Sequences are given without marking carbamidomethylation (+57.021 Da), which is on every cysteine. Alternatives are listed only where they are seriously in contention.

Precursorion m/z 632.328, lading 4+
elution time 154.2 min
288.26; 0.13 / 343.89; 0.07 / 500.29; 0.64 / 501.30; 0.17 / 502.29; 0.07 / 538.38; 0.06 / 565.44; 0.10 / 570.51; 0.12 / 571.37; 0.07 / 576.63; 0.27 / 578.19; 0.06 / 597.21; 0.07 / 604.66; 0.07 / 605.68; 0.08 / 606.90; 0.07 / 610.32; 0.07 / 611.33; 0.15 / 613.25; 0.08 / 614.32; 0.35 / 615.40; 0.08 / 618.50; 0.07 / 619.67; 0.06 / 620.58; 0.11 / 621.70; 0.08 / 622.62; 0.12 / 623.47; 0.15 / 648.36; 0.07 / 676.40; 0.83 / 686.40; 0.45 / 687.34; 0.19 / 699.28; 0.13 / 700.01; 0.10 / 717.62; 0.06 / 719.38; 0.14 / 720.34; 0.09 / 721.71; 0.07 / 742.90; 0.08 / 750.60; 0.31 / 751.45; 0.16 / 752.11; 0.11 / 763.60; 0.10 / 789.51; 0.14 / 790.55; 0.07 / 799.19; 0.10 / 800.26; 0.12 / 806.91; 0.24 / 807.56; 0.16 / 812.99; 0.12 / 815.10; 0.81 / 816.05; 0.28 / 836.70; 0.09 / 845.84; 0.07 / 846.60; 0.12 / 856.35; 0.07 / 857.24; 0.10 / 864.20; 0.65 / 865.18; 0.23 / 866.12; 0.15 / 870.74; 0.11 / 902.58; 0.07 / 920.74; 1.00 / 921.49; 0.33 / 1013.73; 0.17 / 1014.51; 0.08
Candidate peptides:
  IRDEN[Deamidated]GEVSQELLDKIWPDLR - 75%
Peak annotations:
ion	m/z
y_2	288.26
y_4	500.29
b_10^2	565.44
b_5-H2O	611.33
y_15^3 or b_16^3	614.32
b_17^3	676.40
y_5	686.40
y_5 M+1	687.34
y_11^2	699.28
b_13^2	742.90
y_12^2	763.60
y_13^2	806.91
b_15^2	864.20
y_15^2 or b_16^2	920.74

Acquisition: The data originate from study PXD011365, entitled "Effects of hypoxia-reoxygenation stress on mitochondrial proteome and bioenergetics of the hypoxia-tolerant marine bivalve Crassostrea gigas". Sample: Magallana gigas. Sample conditions: material: gill mitochondria; extract: phosphoprotein-enriched mitochondrial proteins. Proteins were cut into peptides with trypsin. Ion dissociation was performed by CID. MS2 resolution: low (0.5 m/z tolerance).